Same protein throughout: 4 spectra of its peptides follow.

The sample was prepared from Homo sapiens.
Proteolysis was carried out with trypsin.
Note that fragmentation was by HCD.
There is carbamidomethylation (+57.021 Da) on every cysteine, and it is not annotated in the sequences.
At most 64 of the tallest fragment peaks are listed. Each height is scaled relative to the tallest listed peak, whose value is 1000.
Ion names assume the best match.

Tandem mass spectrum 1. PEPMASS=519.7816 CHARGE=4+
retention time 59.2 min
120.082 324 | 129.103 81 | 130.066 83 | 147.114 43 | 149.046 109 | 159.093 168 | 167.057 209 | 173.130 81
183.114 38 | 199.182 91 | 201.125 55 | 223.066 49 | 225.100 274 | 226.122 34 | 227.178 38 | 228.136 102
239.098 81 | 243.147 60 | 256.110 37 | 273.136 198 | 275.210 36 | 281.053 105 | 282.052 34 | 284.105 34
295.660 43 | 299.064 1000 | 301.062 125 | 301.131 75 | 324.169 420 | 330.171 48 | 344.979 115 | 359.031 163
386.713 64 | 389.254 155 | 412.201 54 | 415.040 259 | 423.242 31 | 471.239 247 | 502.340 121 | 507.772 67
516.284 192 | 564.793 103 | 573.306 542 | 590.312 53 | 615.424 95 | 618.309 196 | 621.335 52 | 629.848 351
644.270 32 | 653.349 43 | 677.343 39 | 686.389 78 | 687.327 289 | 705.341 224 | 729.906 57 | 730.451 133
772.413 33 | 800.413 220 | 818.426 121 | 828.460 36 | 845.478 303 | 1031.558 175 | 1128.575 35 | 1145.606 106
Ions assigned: y1 +K 147.114 | y2 +K 275.210 | y3 +N 389.254 | y4 +I 502.340 | y5 +L 615.424 | y6 +D 730.451 | y7 +D 845.478 | y7²⁺ 423.242 | y8 +W 1031.558 | y8²⁺ 516.284 | y9 +N 1145.606 | y9²⁺ 573.306 | y10²⁺ +I 629.848 | y11²⁺ +L 686.389 | y12²⁺ +S 729.906 | b2 +SH 225.100 | b3 +V 324.169 | b4 +F 471.239 | b5 +F 618.309 | b6 +S 705.341 | b7 +L 818.426 | y1-H2O 129.103 | y7-NH3 828.460 | y8-NH3²⁺ 507.772 | y9-NH3 1128.575 | y9-NH3²⁺ 564.793 | y10-NH3²⁺ 621.335 | b6-H2O 687.327 | b7-H2O 800.413 | a5 590.312 | a6 677.343 | int. SL-CO 173.130 | int. SL-H2O 183.114 | int. LI-CO 199.182 | int. SL 201.125 | int. LI 227.178 | int. IN 228.136 | int. NK 243.147 | int. NW-CO 273.136 | int. NW 301.131 | F immonium 120.082 | W immonium 159.093
Best candidate: SHVFFSLINWDDLINKK [firm, 99%]

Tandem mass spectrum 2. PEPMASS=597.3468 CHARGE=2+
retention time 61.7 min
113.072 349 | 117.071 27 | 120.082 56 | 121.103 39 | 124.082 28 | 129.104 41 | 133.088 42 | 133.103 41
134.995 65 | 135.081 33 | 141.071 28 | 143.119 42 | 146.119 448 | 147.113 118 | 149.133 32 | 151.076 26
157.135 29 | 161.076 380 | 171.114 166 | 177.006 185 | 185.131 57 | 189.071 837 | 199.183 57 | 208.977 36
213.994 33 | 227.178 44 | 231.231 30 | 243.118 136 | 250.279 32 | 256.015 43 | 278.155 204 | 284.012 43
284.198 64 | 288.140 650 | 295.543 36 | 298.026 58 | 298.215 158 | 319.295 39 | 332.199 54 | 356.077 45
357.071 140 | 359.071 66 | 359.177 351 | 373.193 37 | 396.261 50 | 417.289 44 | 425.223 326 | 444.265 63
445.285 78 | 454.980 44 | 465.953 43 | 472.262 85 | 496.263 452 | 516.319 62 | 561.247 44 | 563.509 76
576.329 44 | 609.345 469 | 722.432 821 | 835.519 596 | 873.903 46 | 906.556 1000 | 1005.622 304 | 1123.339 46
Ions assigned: y1 +K 147.113 | y2 +M 278.155 | y3 +F 425.223 | y4 +A 496.263 | y5 +I 609.345 | y6 +L 722.432 | y7 +I 835.519 | y8 +A 906.556 | y9 +V 1005.622 | b2 +GM 189.071 | b3 +V 288.140 | b4 +A 359.177 | b5 +I 472.262 | y1-H2O 129.104 | a2 161.076 | a5 444.265 | int. VA-CO 143.119 | int. AI-CO 157.135 | int. VA 171.114 | int. AI 185.131 | int. IL-CO 199.183 | int. IL 227.178 | int. VAI 284.198 | int. AIL 298.215 | int. IAF 332.199 | int. LIAF 445.285 | F immonium 120.082
Best candidate: GMVAILIAFMK [firm, 99%]

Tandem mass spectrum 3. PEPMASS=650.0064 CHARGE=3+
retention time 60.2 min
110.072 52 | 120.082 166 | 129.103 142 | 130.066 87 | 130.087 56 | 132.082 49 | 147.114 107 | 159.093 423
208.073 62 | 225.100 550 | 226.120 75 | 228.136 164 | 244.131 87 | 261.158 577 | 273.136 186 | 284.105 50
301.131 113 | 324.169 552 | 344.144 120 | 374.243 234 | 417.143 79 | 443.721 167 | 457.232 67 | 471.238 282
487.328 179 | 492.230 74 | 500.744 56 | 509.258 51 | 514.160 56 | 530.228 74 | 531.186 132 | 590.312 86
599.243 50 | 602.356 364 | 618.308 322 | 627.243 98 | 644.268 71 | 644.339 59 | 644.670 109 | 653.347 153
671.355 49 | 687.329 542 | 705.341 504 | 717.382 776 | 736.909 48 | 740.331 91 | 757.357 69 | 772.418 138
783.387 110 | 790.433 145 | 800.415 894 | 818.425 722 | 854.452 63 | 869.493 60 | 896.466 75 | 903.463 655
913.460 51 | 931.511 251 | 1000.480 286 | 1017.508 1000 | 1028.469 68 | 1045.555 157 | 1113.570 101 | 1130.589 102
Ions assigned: y1 +K 147.114 | y2 +N 261.158 | y3 +I 374.243 | y4 +L 487.328 | y5 +D 602.356 | y6 +D 717.382 | y7 +W 903.463 | y8 +N 1017.508 | y8²⁺ 509.258 | y9 +I 1130.589 | b2 +SH 225.100 | b3 +V 324.169 | b4 +F 471.238 | b5 +F 618.308 | b6 +S 705.341 | b7 +L 818.425 | b8 +I 931.511 | b9 +N 1045.555 | y1-H2O 129.103 | y1-NH3 130.087 | y2-NH3 244.131 | y7-NH3²⁺ 443.721 | y8-NH3 1000.480 | y8-NH3²⁺ 500.744 | y9-NH3 1113.570 | b6-H2O 687.329 | b7-H2O 800.415 | a5 590.312 | a7 790.433 | precursor-NH3³⁺ 644.339 | int. IN 228.136 | int. NW-CO 273.136 | int. NW 301.131 | int. WDD 417.143 | int. DDLI 457.232 | int. WDDL 530.228 | int. NWDD 531.186 | H immonium 110.072 | F immonium 120.082 | W immonium 159.093 | precursor-NH3³⁺ iso1 644.670
Best candidate: SHVFFSLINWDDLINK [firm, 99%]

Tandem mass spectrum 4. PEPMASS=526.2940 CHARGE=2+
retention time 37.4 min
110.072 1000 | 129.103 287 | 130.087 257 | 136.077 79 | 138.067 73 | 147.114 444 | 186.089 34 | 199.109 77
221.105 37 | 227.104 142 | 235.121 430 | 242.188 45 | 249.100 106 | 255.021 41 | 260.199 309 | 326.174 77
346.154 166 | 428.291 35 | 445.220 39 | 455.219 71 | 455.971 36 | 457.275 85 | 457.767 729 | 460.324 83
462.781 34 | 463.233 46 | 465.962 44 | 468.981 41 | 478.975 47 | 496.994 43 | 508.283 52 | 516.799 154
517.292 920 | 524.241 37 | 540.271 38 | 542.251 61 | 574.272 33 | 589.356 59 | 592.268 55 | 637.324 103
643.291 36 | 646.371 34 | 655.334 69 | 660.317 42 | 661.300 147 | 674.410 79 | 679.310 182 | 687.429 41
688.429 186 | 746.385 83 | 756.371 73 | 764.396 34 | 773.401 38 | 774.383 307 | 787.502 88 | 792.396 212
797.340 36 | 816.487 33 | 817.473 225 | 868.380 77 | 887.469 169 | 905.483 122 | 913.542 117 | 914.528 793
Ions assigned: y1 +K 147.114 | y2 +L 260.199 | y5 +Q[Deamidated]SI 589.356 | y6 +V 688.429 | y7 +E 817.473 | y8 +P 914.528 | y8²⁺ 457.767 | b2 +HP 235.121 | b4 +EV 463.233 | b6 +Q[Deamidated]S 679.310 | b7 +I 792.396 | b8 +L 905.483 | y1-H2O 129.103 | y1-NH3 130.087 | y2-H2O 242.188 | b3-H2O 346.154 | b4-H2O 445.220 | b5-H2O 574.272 | b6-H2O 661.300 | b7-H2O 774.383 | b8-H2O 887.469 | a7 764.396 | precursor-H2O²⁺ 517.292 | int. PE-CO 199.109 | int. PE 227.104 | int. PEV 326.174 | int. PEVQ[Deamidated] 455.219 | int. PEVQ[Deamidated]S 542.251 | int. PEVQ[Deamidated]SI 655.334 | H immonium 110.072
Best candidate: HPEVQ[Deamidated]SILK [firm, 99%]

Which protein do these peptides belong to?
Serine/threonine-protein kinase Sgk1 (SGK1, O00141).

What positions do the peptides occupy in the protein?
GMVAILIAFMK (19-29), HPEVQSILK (51-59), SHVFFSLINWDDLINK (351-366), SHVFFSLINWDDLINKK (351-367).

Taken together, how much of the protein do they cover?
Coverage: 37 of 431 residues, 9%.